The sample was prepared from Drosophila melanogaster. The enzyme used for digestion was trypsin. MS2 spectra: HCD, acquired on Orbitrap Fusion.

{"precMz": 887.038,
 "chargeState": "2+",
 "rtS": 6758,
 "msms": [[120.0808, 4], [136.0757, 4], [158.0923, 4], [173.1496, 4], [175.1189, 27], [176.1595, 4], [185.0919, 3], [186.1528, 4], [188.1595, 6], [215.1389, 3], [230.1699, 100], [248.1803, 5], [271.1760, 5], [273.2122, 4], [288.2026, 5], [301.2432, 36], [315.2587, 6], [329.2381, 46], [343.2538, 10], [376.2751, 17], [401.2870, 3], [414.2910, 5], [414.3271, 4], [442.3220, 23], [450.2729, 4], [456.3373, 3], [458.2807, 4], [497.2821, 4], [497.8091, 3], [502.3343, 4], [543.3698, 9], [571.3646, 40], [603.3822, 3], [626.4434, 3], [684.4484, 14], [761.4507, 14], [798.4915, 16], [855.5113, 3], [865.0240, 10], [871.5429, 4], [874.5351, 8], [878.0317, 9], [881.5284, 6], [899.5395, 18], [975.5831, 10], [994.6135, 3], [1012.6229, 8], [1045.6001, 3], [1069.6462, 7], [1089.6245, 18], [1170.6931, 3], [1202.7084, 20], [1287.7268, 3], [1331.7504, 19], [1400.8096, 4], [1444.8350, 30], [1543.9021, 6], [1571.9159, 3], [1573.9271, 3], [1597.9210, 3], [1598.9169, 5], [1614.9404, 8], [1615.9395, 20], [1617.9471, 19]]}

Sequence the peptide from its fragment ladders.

Precursor: m/z 887.038; charge: 2+; neutral mass: 1772.061 Da.

Start at 19.018 (water plus a proton) and follow the y series from the C-terminus:
y1 175.1189: +156.1011 = R
y2 288.2026: +113.0837 = L/I
y3 401.2870: +113.0844 = L/I
y4 502.3343: +101.0473 = T
y5 603.3822: +101.0479 = T
y7 761.4507: +158.0685 = possibly A + S, or G + T (order not shown)
y8 874.5351: +113.0844 = L/I
y9 975.5831: +101.0480 = T
y10 1089.6245: +114.0414 = N
y11 1202.7084: +113.0839 = L/I
y12 1331.7504: +129.0420 = E
y13 1444.8350: +113.0846 = L/I
What remains between the final y ion and the whole peptide (MH+)? 328.23 = V with the terminal +229.16

b series, read from the N-terminus, beginning at a proton (1.007):
b1 329.2381: +328.2308 = V with the terminal +229.16
b2 442.3220: +113.0839 = L/I
b3 571.3646: +129.0426 = E
b4 684.4484: +113.0838 = L/I
b5 798.4915: +114.0431 = N
b6 899.5395: +101.0480 = T
b7 1012.6229: +113.0834 = L/I
b8 1069.6462: +57.0233 = G
b9 1170.6931: +101.0469 = T

The matched peptide is (tmt)-VLELNTIGTTTLLR, calculated mass 1772.061 Da. Caveat: nothing in these steps tells L from I.

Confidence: near certain, 99%
Fragment annotation:
158.0923: y1-NH3
175.1189: y1
215.1389: int(TI)
230.1699: intact tag
271.1760: y2-NH3
288.2026: y2
301.2432: a1
329.2381: b1
401.2870: y3
414.3271: a2
442.3220: b2
502.3343: y4
543.3698: a3
571.3646: b3
603.3822: y5
684.4484: b4
761.4507: y7
798.4915: b5
871.5429: a6
874.5351: y8
878.0317: parent-H2O++
881.5284: b6-H2O
899.5395: b6
975.5831: y9
994.6135: b7-H2O
1012.6229: b7
1069.6462: b8
1089.6245: y10
1170.6931: b9
1202.7084: y11
1331.7504: y12
1444.8350: y13